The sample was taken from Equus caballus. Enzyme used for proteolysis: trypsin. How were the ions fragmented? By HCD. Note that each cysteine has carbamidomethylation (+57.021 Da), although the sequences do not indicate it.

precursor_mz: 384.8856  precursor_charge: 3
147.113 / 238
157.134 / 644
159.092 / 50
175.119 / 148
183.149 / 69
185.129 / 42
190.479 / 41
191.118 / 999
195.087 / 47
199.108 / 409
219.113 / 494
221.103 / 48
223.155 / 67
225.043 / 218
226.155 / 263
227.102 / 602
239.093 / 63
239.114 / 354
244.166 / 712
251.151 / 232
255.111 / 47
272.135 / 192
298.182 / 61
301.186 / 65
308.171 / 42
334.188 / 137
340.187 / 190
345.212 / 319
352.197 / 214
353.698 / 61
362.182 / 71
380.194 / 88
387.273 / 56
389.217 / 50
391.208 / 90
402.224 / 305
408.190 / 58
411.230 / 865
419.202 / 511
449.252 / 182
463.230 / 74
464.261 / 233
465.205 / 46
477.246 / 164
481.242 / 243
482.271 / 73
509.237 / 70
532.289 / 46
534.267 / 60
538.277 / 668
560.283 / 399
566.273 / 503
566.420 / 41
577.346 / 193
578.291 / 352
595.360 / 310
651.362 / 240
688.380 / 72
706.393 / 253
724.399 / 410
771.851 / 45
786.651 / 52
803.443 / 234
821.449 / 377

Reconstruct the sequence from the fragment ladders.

The precursor appears at m/z 384.8856 with charge 3+; its neutral mass is 1151.635 Da.

y series, C-terminal end first, starting from the mass of water plus a proton (19.018):
y1 147.113: +128.095 = K
y2 244.166: +97.053 = P
y3 345.212: +101.046 = T
y4 482.271: +137.059 = H
y5 595.360: +113.089 = L/I
y6 724.399: +129.039 = E
y7 821.449: +97.050 = P
Remainder from the last y ion to MH+: 331.19 = a gap (residues unknown)

Together the steps give [331.19 Da]PELHTPK, with each open stretch written as its mass. I and L are not distinguished.

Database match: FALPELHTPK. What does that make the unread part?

331.19: FAL, 331.190 by calculation
Its calculated mass is 1151.634 Da, and the precursor gives 1151.635.

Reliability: 99%
Fragment assignments: {"y1": 147.113, "internal-AL-CO": 157.134, "internal-AL": 185.129, "a2": 191.118, "internal-TP": 199.108, "b2": 219.113, "internal-HT-H2O": 221.103, "internal-LH-CO": 223.155, "y2-H2O": 226.155, "internal-PE": 227.102, "internal-HT": 239.114, "y2": 244.166, "internal-LH": 251.151, "y5^2": 298.182, "internal-LHT-H2O": 334.188, "internal-LPE": 340.187, "y3": 345.212, "internal-LHT": 352.197, "y6-H2O^2": 353.698, "internal-ELH-H2O": 362.182, "internal-ELH": 380.194, "y7-H2O^2": 402.224, "y7^2": 411.230, "internal-LHTP": 449.252, "y4-H2O": 464.261, "internal-PELH": 477.246, "internal-ELHT": 481.242, "y4": 482.271, "y5-H2O": 577.346, "internal-PELHT": 578.291, "y5": 595.360, "y6-H2O": 706.393, "y6": 724.399, "y7-H2O": 803.443, "y7": 821.449}